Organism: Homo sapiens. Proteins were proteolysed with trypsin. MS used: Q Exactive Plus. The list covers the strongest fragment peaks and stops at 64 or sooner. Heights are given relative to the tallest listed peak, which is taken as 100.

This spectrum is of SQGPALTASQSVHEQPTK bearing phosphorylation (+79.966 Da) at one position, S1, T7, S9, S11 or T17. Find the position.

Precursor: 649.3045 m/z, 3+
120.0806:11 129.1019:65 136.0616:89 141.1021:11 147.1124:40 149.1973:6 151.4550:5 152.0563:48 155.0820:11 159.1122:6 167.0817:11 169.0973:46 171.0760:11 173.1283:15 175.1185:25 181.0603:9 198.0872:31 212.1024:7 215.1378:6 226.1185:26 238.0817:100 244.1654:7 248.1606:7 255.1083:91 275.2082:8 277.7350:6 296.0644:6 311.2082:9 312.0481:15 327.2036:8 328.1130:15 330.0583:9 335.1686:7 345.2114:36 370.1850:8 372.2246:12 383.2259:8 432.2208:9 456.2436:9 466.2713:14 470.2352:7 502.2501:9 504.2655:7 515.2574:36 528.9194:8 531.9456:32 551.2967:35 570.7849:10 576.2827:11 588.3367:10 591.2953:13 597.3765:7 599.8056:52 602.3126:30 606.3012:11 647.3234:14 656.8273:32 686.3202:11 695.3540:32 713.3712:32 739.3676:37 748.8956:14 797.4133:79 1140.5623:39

The answer is S1, corresponding to S(ph)QGPALTASQSVHEQPTK. y12^2 at 656.8273, y13^2 at 713.3712 and y15^2 at 797.4133: consistent with S1, not with T7. Checked against y12^2 at 656.8273, y15^2 at 797.4133 and y10 at 1140.5623: S1 fits, no fit for S9. Ion evidence (y12^2 at 656.8273, y15^2 at 797.4133 and y10 at 1140.5623) fits S1, not S11.

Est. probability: 99%
Identified fragments: y1-18 129.1019 | y1 147.1124 | b2-98 198.0872 | internal GPA 226.1185 | y2 248.1606 | b3-98 255.1083 | b2 296.0644 | y3-18 327.2036 | y3 345.2114 | y6^2 370.1850 | internal PALT 383.2259 | y4-17 456.2436 | y15^3 531.9456 | y10^2 570.7849 | y5 602.3126 | y11^2 606.3012 | y12^2 656.8273 | y13^2 713.3712 | y6 739.3676 | y14^2 748.8956 | y15^2 797.4133 | y10 1140.5623